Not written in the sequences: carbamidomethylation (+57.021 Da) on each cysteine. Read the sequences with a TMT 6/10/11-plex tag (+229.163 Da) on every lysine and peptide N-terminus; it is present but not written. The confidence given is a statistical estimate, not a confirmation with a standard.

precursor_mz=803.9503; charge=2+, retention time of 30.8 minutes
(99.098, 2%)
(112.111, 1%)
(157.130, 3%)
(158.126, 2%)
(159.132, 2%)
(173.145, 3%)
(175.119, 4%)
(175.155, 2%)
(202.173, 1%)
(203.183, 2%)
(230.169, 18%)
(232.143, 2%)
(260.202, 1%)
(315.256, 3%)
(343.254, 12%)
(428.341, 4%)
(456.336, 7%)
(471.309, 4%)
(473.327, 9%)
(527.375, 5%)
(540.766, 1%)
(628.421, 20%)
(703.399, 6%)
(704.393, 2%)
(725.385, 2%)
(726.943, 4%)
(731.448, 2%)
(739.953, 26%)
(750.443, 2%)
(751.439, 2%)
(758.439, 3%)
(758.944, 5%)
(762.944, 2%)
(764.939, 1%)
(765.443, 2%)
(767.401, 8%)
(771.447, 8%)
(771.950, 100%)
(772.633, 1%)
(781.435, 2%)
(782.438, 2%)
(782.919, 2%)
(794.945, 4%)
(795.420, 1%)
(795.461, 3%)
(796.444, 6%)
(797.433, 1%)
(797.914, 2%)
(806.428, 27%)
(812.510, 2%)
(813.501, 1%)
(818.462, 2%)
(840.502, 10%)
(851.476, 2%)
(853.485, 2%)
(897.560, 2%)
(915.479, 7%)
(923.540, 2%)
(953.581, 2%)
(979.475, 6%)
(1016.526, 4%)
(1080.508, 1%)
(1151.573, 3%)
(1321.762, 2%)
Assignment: LIATPDM(+15.99)M(+15.99)PK
Conf.: 0.99
Modified residues: oxidation on M7 and oxidation on M8
Formula: C65[13C]8H125N13[15N]2O20S2
Theoretical neutral mass: 1605.8876 Da
Precursor mass error: -1.0 ppm
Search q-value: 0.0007
Source protein: Ribosomal protein (HaLaN_17870, A0A699ZPR7)
Position in protein: 105-114
Order not fixed by the main ion series: P5-D6, P9-K10
Ions assigned: 771.950 (prec-CH4SO++) | 628.421 (b4) | 230.169 (intact tag) | 343.254 (b1) | 840.502 (b6) | 473.327 (y2) | 767.401 (y4) | 456.336 (b2) | 915.479 (y6-CH4SO) | 979.475 (y6) | 703.399 (y4-CH4SO) | 527.375 (b3) | 794.945 (prec-H2O++) | 1016.526 (y7-CH4SO) | 428.341 (a2) | 315.256 (a1) | 1151.573 (y8) | 812.510 (a6) | 923.540 (b7-CH4SO) | 540.766 (y7++)

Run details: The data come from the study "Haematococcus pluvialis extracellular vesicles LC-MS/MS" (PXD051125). Sample conditions: organism: Haematococcus pluvialis; material: extracellular vesicles from culture medium; treatment: high light (350 µmol/m2/s) and sodium acetate (45 mM) stress; extract: exosome protein extraction kit, tryptic peptides; method: TMT labelling, HPLC fractionation, LC-MS/MS. The digestion used trypsin.